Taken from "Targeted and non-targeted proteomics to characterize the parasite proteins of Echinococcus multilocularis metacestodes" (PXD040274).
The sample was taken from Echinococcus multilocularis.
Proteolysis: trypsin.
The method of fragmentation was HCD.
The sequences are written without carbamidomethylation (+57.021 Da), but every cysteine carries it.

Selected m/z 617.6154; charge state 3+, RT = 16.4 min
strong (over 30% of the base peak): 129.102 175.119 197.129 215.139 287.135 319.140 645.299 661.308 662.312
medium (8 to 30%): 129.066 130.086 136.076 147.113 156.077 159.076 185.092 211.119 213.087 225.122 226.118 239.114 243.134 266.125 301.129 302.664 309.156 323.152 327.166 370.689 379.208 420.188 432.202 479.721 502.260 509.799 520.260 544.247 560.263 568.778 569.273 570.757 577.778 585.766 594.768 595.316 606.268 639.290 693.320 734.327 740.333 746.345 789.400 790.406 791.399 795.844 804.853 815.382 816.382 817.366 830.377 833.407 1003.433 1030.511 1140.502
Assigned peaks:
* 319.140 = y2 +HY
* 420.188 = y3 +T
* 645.299 = y5 +PQ
* 323.152 = y5^2+
* 746.345 = y6 +T
* 1140.502 = y9 +HQE
* 570.757 = y9^2+
* 639.290 = y10^2+ +H
* 740.333 = y12^2+ +TT
* 804.853 = y13^2+ +E
* 243.134 = b2 +EL
* 301.129 = y2-18
* 795.844 = y13-18^2+
* 225.122 = b2-18
* 693.320 = b6-18
* 830.377 = b7-18
* 479.721 = b8-18^2+
* 544.247 = b9-18^2+
* 594.768 = b10-18^2+
* 215.139 = a2
* 309.156 = internal TPQ-18
* 327.166 = internal TPQ
* 136.076 = Imm-Y
Possible sequences:
1. ELETTHHQETPQTHY 99%
Modifications: none | Elemental formula: C79H115N23O29 | Calculated monoisotopic mass: 1849.8231 Da | Precursor mass error: +0.7 ppm | Intensity explained: 39% | Bond coverage: 8 of 14 | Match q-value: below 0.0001 | Organism: Echinococcus multilocularis | Residues whose order the peaks leave open: E1-L2, H7-E9, P11-Q12, H14-Y15